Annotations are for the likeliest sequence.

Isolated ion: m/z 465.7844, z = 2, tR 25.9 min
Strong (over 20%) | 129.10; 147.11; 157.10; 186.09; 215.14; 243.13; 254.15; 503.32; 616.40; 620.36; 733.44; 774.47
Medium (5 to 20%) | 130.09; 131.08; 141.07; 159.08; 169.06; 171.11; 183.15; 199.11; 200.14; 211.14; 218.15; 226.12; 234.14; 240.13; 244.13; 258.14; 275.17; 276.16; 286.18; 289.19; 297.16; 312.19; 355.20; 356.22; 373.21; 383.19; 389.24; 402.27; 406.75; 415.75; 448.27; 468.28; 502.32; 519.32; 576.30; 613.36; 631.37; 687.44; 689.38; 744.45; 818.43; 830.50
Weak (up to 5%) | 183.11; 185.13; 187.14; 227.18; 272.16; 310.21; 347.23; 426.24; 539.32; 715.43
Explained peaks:
  129.10 a2
  130.09 y1-NH3
  147.11 y1
  157.10 b2
  200.14 y2-H2O
  218.15 y2
  226.12 b3-H2O
  240.13 internal VSA-H2O
  244.13 b3
  258.14 internal VSA
  272.16 y3-NH3
  286.18 internal AIT
  289.19 y3
  297.16 b4-H2O
  373.21 internal SAIT
  402.27 y4
  503.32 y5
  616.40 y6
  687.44 y7
  774.47 y8
Sequence: GVSAITIAAK
Certainty: very high
PTMs: none
Mass error: -0.4 ppm
Share of listed intensity explained: 43%
Bonds covered: 8 of 9
Neutral mass: 929.554 Da
Stretches of unproven order: G1-V2

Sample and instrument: Digestion enzyme: trypsin. The mass spectrometer used was Q Exactive HF, with HCD as the fragmentation method.